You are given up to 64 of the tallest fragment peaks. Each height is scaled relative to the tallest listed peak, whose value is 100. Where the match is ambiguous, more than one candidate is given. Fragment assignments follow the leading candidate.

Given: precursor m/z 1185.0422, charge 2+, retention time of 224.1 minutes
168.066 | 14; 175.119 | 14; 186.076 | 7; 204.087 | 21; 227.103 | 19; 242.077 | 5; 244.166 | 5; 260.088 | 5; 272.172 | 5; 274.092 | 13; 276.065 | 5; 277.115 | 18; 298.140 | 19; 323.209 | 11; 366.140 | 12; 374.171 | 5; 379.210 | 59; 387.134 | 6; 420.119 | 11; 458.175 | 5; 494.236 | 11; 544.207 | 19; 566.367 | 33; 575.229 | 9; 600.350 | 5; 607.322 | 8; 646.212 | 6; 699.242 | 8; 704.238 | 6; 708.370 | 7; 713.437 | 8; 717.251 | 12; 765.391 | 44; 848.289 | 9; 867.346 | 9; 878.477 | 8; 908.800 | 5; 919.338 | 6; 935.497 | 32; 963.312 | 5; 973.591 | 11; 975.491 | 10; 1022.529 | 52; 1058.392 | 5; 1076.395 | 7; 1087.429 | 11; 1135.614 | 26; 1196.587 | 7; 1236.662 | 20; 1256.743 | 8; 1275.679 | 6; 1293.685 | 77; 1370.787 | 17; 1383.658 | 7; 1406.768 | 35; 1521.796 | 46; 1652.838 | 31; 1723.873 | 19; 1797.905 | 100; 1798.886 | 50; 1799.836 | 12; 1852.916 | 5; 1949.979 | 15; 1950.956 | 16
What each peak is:
175.119 y1
227.103 internal PE
242.077 b3-18
260.088 b3
276.065 internal DC(cam)
298.140 internal PEA
379.210 y3
387.134 internal C(cam)PE
420.119 b4
458.175 internal C(cam)PEA
494.236 y4
544.207 internal PEAMD
607.322 y5
646.212 b6
699.242 b7-18
708.370 y6
717.251 b7
765.391 y7
848.289 b8
878.477 y8
935.497 y9
963.312 b9
975.491 y19(2+)
1022.529 y10
1058.392 b10-18
1076.395 b10
1135.614 y11
1236.662 y12
1275.679 y13-18
1293.685 y13
1406.768 y14
1521.796 y15
1652.838 y16
1723.873 y17
1852.916 y18
1949.979 y19
Candidate: GSDC(cam)PEAMDLGTLSGIGTLDGFR - high
Mods: carbamidomethylation on C4; Calculated mass: 2368.0675 Da; Backbone bonds with an ion: 19 of 22; From protein: Fibrinogen alpha chain (FGA, P02671); Residues: 488-510; Protein's organism: Homo sapiens; Neutral mass: 2368.070 Da; Order taken from the database: G1-D3, G21-F22

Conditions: Sample source (organism): Homo sapiens. Recorded for this sample: material: high-grade serous ovarian tumour tissue; clinical group: high-grade serous ovarian cancer. The method of fragmentation was HCD.